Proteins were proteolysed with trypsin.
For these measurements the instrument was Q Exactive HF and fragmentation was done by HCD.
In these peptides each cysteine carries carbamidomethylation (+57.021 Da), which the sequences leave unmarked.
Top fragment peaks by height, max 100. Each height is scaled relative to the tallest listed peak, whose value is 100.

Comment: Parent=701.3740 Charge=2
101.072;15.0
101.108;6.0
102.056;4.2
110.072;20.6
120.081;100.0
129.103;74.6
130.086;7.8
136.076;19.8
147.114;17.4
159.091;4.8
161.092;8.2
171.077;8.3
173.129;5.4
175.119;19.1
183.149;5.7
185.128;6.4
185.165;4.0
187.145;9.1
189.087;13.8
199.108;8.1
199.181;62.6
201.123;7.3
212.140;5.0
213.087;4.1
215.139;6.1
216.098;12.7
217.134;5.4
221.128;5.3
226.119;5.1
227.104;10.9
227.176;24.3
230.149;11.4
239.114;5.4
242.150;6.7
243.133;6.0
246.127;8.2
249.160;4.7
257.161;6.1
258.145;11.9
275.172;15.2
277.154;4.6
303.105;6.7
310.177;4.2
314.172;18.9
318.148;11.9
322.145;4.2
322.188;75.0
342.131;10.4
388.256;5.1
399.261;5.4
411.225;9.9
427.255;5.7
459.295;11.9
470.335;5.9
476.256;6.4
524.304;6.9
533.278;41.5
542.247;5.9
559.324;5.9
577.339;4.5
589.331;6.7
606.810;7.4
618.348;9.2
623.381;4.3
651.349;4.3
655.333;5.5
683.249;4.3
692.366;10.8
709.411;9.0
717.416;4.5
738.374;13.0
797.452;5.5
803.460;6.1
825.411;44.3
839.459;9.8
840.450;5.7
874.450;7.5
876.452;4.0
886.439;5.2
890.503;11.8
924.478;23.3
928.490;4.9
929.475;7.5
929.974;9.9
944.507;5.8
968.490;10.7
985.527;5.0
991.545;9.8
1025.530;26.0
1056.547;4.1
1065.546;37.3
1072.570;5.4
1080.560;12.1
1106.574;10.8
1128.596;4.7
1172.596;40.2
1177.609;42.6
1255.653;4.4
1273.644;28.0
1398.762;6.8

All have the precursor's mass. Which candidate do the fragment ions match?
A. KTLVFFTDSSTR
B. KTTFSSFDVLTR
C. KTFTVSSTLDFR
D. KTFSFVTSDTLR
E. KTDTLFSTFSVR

C. The counts of b and y ions that match are 4 for A, 5 for B, 12 for C, 6 for D and 4 for E.

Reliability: 99%
Assignments: a1+ 101.108, imm F 120.081, y1+ 175.119, b2-H2O+ 212.140, b2+ 230.149, y2+ 322.188, y4-NH3+ 533.278, b5-H2O+ 559.324, b5+ 577.339, y5+ 651.349, prec-H2O++ 692.366, y6+ 738.374, y7+ 825.411, y8+ 924.478, y9+ 1025.530, b10+ 1080.560, y10+ 1172.596, y11+ 1273.644